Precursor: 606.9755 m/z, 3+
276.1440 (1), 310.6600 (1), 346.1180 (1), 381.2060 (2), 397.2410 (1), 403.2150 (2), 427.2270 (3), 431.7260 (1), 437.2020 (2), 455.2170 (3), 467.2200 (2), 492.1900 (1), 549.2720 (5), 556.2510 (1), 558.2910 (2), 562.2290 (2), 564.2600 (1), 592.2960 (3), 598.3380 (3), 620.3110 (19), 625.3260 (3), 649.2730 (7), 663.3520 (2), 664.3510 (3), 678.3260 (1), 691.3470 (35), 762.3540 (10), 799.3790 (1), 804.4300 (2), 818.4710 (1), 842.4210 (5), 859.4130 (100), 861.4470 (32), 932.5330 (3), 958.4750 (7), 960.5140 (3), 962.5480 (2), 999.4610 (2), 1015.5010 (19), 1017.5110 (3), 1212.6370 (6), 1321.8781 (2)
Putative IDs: {"HVSPAGAAIGVPLSEEER": 0.99}
Monoisotopic mass: 1817.9272 Da; Error: -12.4 ppm; Bonds covered: 9 of 17; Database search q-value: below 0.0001; From protein: MGS-like domain-containing protein (PDIGIT_LOCUS3977, A0A9W4U7X1); Location: 266-283; Precursor neutral mass: 1817.905 Da
What each peak is: 649.2730 y5; 762.3540 y6; 859.4130 y7; 958.4750 y8; 1015.5010 y9; 664.3510 y13²⁺; 549.2720 b6; 620.3110 b7; 310.6600 b7²⁺; 691.3470 b8; 804.4300 b9; 861.4470 b10; 960.5140 b11; 403.2150 b4-H2O; 663.3520 a8; 397.2410 int(VPLS)

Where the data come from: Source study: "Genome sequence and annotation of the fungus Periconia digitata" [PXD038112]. The sample is from Periconia digitata. Cleaved with trypsin. The data come from timsTOF Pro.